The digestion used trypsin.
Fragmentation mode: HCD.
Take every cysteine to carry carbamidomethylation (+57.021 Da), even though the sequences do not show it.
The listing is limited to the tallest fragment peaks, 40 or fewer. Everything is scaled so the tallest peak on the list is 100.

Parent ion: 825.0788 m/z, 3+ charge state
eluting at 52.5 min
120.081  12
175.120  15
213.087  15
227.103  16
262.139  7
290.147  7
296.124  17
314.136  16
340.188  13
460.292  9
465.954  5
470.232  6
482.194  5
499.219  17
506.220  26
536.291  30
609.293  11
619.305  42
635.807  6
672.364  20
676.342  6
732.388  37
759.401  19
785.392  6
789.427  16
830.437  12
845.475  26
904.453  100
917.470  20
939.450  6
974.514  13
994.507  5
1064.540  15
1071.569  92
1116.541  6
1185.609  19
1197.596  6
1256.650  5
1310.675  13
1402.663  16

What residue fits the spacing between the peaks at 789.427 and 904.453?
The residue matching the gap of 115.026 is aspartate (D), residue mass 115.027.

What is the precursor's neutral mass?
The value is 2472.215 Da, the product of (m/z − 1.00728) and 3.

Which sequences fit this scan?
FRGDVTLDPDTANPELILSEDR
Assignment confidence: 99%
Alternatives: none

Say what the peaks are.
imm F = 120.081, y1+ = 175.120, internal DP = 213.087, internal PE = 227.103, y2+ = 290.147, internal PDT-H2O = 296.124, internal PDT = 314.136, internal PEL = 340.188, internal PDTAN = 499.219, y4+ = 506.220, y9++ = 536.291, b11++ = 609.293, y5+ = 619.305, b12-H2O++ = 635.807, b6+ = 676.342, y6+ = 732.388, y14++ = 785.392, b7+ = 789.427, y7+ = 845.475, b8+ = 904.453, y8+ = 974.514, y9+ = 1071.569, b10+ = 1116.541, y10+ = 1185.609, y11+ = 1256.650, b13+ = 1402.663

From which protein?
E3 ubiquitin-protein ligase TRIM11 (TRIM11, Q96F44), residues 285 to 306.

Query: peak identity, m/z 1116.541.
It is b10+ at m/z 1116.541: the first 10 residues (FRGDVTLDPD), charge 1+.

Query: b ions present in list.
b6, b7, b8, b10, b11 and b13.

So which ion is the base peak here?
At m/z 904.453 the ion is b8+, which denotes the first 8 residues (FRGDVTLD), charge 1+.